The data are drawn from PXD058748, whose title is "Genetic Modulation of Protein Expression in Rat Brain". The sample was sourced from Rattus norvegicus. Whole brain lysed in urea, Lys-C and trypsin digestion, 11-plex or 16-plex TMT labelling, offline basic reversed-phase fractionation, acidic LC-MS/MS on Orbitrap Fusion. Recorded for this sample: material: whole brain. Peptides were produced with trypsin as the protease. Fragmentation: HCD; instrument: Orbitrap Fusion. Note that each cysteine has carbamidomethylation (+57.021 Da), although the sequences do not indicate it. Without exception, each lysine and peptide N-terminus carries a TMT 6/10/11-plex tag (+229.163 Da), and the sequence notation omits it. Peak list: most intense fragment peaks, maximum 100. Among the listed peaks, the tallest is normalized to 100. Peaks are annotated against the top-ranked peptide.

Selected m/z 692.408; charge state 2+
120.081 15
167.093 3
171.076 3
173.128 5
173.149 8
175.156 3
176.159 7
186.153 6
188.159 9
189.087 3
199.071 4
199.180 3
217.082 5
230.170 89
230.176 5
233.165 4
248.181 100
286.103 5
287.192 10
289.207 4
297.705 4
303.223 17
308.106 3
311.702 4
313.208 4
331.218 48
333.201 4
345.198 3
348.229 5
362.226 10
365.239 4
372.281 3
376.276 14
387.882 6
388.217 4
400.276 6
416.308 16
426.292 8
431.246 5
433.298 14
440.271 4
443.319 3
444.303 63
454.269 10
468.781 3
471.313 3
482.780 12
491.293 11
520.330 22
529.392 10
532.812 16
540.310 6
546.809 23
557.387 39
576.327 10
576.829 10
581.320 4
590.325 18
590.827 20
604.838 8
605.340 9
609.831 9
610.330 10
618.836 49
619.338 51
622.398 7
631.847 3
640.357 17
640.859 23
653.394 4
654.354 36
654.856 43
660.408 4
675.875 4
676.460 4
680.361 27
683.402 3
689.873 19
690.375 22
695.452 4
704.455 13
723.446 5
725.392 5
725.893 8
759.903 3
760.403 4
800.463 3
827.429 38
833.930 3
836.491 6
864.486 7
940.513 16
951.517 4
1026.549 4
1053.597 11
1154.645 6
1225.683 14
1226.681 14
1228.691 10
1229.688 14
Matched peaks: y_1 +K (376.276), y_2 +G (433.298), y_3 +S (520.330), y_4 +C (680.361), y_5 +F (827.429), y_6 +I (940.513), y_7 +L (1053.597), b_1 +T (331.218), b_2 +L (444.303), b_3 +I (557.387), b_4 +F (704.455), b_5 +C (864.486), b_6 +S (951.517), b_2-H2O (426.292), a_1 (303.223), a_2 (416.308), a_3 (529.392), a_4 (676.460), a_5 (836.491), precursor-H2O++ (683.402), imm. F (120.081), cleaved tag (230.170)
Candidate sequences:
#1 TLIFCSGK (confident, 99%)
Mods: only the fixed ones; Formula: C57[13C]8H108N12[15N]2O16S; Explained intensity: 37%; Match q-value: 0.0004; Organism: Rattus norvegicus; Residues whose order the peaks leave open: none